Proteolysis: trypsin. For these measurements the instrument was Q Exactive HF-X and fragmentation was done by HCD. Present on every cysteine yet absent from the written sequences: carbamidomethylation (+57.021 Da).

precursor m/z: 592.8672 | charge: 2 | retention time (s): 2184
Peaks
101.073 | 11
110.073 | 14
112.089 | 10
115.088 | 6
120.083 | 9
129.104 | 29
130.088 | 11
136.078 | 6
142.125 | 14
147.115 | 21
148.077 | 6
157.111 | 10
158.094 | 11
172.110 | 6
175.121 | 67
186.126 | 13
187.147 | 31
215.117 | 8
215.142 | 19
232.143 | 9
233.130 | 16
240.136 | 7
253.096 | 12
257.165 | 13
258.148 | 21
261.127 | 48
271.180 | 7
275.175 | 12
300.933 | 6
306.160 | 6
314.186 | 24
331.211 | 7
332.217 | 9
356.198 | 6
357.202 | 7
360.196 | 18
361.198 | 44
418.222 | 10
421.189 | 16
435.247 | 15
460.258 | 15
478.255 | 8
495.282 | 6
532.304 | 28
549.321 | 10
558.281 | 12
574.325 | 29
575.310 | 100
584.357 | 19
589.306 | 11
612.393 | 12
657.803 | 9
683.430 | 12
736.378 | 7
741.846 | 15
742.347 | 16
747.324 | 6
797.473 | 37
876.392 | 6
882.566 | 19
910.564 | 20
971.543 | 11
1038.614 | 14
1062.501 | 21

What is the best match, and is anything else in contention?
RLGVSVANIQK (0.99)

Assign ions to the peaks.
101.073 imm. Q, 112.089 imm. R-NH3, 129.104 y1-H2O, 130.088 y1-NH3, 147.115 y1, 257.165 b5 2+, 258.148 y2-NH3, 275.175 y2, 584.357 parent-NH3 2+, 612.393 b6, 683.430 b7, 797.473 b8, 882.566 a9, 910.564 b9, 1038.614 b10

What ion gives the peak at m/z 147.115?
Ion y1 is the peak at m/z 147.115: the last residue (K), charge 1+.

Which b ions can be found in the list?
b5, b6, b7, b8, b9 and b10.

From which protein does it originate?
UDP-N-acetylmuramoyl-tripeptide--D-alanyl-D-alanine ligase (murF, A0A2X0PWY2, Brochothrix thermosphacta), residues 296 to 306.

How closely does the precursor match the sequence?
Calc. m/z 592.8591, error +13.6 ppm.